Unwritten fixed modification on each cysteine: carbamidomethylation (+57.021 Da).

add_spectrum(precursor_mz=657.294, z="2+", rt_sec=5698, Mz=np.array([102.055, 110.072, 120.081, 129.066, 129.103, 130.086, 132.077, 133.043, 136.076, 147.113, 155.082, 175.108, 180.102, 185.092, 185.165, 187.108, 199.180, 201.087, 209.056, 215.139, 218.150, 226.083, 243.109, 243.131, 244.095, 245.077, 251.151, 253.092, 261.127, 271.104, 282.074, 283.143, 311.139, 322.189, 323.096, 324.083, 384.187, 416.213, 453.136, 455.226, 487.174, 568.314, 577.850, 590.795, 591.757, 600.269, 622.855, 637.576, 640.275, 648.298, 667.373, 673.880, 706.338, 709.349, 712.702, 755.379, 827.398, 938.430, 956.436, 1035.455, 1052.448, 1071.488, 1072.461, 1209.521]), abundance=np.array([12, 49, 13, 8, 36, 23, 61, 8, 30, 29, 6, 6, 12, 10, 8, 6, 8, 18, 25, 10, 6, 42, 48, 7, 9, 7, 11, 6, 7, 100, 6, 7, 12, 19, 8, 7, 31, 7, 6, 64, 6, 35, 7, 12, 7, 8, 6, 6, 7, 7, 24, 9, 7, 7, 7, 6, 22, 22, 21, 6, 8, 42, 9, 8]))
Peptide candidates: {"NQDECVIALHD": 0.99}
PTMs: only the fixed ones | Molecular formula: C53H84N16O21S | Calculated monoisotopic mass: 1312.5718 Da | Matched intensity: 55% | Bond coverage: 9 of 10 | Neutral mass: 1312.573 Da | Residues the ladder does not order: H10-D11
Fragment assignments: [(102.055, "imm(E)"), (110.072, "imm(H)"), (133.043, "imm(C(cam))"), (226.083, "b2-17"), (243.109, "b2"), (244.095, "internal-QD"), (245.077, "internal-DE"), (251.151, "internal-LH"), (253.092, "y2-18"), (271.104, "y2"), (322.189, "internal-ALH"), (384.187, "y3"), (455.226, "y4"), (487.174, "b4"), (568.314, "y5"), (591.757, "y10-17^2+"), (600.269, "y10^2+"), (648.298, "precursor-18^2+"), (667.373, "y6"), (827.398, "y7"), (938.430, "y8-18"), (956.436, "y8"), (1071.488, "y9")]

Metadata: Source organism: Homo sapiens. Sample details: material: colorectal tissue, microdissected cells (FFPE); clinical group: normal mucosa. Peptide fragmentation: HCD.